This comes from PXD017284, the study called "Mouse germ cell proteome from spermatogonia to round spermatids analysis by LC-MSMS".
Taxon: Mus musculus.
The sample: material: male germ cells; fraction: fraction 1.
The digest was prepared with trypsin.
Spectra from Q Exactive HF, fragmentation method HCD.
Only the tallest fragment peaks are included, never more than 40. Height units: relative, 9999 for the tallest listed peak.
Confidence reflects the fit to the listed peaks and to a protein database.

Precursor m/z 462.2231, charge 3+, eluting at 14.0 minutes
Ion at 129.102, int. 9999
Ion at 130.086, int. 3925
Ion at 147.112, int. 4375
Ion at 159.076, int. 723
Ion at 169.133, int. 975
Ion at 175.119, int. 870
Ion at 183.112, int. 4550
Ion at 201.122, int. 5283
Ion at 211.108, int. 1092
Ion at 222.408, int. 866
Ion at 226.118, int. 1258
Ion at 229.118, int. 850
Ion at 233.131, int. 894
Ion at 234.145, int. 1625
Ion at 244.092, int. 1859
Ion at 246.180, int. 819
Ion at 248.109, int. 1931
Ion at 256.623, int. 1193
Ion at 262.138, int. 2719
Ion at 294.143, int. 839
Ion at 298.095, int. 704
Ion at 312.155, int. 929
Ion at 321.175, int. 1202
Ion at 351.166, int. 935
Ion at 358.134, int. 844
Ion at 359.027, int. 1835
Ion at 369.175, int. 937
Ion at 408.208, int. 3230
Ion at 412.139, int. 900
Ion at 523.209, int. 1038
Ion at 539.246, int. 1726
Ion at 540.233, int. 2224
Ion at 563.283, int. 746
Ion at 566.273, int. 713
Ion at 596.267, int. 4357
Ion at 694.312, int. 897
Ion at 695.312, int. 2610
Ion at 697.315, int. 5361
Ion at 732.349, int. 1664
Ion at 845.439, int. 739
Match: KNC(cam)HLNENIDK
Certainty: 0.90
Other candidates: none found
Taxon: Mus musculus | Neutral mass: 1383.647 Da
Annotation: y1-H2O at 129.102, y1-NH3 at 130.086, y1 at 147.112, b2-NH3 at 226.118, y2 at 262.138, int(NEN) at 358.134, int(NC(cam)H) at 412.139, b4-NH3 at 523.209, b4 at 540.233, y6 at 732.349, y7 at 845.439